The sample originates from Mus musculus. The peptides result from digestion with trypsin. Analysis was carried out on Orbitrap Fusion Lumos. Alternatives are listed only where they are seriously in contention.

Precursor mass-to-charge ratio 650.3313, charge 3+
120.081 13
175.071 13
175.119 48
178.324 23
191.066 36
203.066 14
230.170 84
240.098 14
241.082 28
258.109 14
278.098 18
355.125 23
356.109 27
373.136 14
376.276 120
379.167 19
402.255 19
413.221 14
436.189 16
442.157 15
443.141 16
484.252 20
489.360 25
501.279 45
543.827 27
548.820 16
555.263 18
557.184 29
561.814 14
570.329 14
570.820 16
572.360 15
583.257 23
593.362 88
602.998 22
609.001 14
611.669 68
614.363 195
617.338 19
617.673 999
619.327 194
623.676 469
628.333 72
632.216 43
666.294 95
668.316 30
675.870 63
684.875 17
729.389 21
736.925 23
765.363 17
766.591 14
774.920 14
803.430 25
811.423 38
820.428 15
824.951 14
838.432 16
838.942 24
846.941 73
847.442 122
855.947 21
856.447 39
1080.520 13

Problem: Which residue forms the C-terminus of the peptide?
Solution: Arginine (R)

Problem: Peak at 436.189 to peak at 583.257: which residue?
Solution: Between the peaks lies a gap of 147.068, matching phenylalanine (F), for which the residue mass is 147.068.

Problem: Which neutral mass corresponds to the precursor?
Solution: 1947.972 Da, the result of (m/z minus 1.00728) times 3.

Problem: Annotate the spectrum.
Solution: {"y1 +R": 175.119, "y5": 501.279, "y6 +L": 614.363, "y7 +D": 729.389, "y8++ +K[+229.1629]": 543.827, "y9++ +V": 593.362, "b1 +[+229.1629]-C[+45.9877]": 379.167, "b2 +G": 436.189, "b3 +F": 583.257, "b7++": 668.316, "y5-NH3": 484.252, "y12-H3PO4++": 736.925, "b4-H3PO4": 666.294, "b5-H3PO4": 765.363, "b6-H3PO4++": 561.814, "b7-H3PO4++": 619.327, "b8-H3PO4++": 675.870, "b10-H3PO4++": 774.920, "b11-H3PO4++": 803.430, "b12-H3PO4++": 838.942, "a3": 555.263, "precursor-H3PO4+++": 617.673, "VK[+229.1629]D internal": 572.360, "imm(F)": 120.081, "cleaved tag": 230.170}

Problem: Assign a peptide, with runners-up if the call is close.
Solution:
1. [+229.1629]-C[+45.9877]GFT[+79.9663]VK[+229.1629]DLPTGAR 99%

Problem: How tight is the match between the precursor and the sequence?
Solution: The error is +0.2 ppm, given a calculated m/z of 650.3312.

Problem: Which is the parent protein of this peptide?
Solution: Myosin-binding protein C, fast-type (Mybpc2, Q5XKE0), residues 789 to 801.

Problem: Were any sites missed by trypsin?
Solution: 1 missed: after K6.